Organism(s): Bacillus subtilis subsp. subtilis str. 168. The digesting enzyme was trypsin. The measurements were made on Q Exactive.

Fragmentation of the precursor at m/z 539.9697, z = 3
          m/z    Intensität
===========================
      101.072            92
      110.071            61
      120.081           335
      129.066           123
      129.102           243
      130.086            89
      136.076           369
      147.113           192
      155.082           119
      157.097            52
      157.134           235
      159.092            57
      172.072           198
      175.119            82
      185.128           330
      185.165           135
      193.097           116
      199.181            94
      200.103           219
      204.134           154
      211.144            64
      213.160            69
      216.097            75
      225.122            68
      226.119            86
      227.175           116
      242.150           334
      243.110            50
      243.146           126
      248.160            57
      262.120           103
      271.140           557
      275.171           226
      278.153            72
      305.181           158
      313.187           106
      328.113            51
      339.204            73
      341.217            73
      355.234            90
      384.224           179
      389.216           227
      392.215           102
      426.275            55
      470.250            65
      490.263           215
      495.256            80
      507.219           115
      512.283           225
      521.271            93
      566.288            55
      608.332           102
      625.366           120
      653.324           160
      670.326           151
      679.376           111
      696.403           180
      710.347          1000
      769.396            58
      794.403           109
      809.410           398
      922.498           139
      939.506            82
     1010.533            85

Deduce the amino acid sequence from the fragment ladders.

With m/z 539.9697 and charge 3+, the precursor has a neutral mass of 1616.887 Da.

The y series is read from the C-terminus and starts from water plus a proton (19.018):
y1 147.113: +128.095 = K
y2 204.134: +57.021 = G
y3 275.171: +71.037 = A
y4 389.216: +114.045 = N
y5 490.263: +101.047 = T
y6 653.324: +163.061 = Y
y7 710.347: +57.023 = G
y8 809.410: +99.063 = V
y9 922.498: +113.088 = L/I
Remainder from the last y ion to MH+: 695.40 = an unresolved gap

b ladder, starting at 1.007 for a proton, read from the N-terminus:
b2 172.072: +171.065 = a gap, perhaps G + N
b3 271.140: +99.068 = V
b4 384.224: +113.084 = L/I
b5 512.283: +128.059 = Q
b6 625.366: +113.083 = L/I
b7 696.403: +71.037 = A

Putting the steps together: (171.065 Da)VLQLALVGYTNAGK. This is not a full sequence. Any L could be I.

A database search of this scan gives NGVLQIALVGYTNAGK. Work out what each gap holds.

NG accounts for the 171.065 gap (calc. 171.064).
The whole peptide comes to 1616.889 Da, against 1616.887 measured.

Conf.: 99%
Peak labels: {"101.072": "Q immonium", "129.066": "int(AG)", "129.102": "y1-H2O+", "130.086": "y1-NH3+", "136.076": "Y immonium", "147.113": "y1+", "157.097": "int(GV)", "157.134": "int(IA-CO)", "172.072": "b2+", "185.128": "int(IA)", "185.165": "int(VL-CO)", "204.134": "y2+", "213.160": "int(VL)", "216.097": "int(TN)", "242.150": "int(LQ)", "243.110": "int(NAG)", "243.146": "a3+", "271.140": "b3+", "275.171": "y3+", "313.187": "int(QIA)", "341.217": "int(VLQ)", "355.234": "int(LQI)", "384.224": "b4+", "389.216": "y4+", "490.263": "y5+", "495.256": "b5-NH3+", "512.283": "b5+", "625.366": "b6+", "653.324": "y6+", "679.376": "b7-NH3+", "696.403": "b7+", "710.347": "y7+", "809.410": "y8+", "922.498": "y9+"}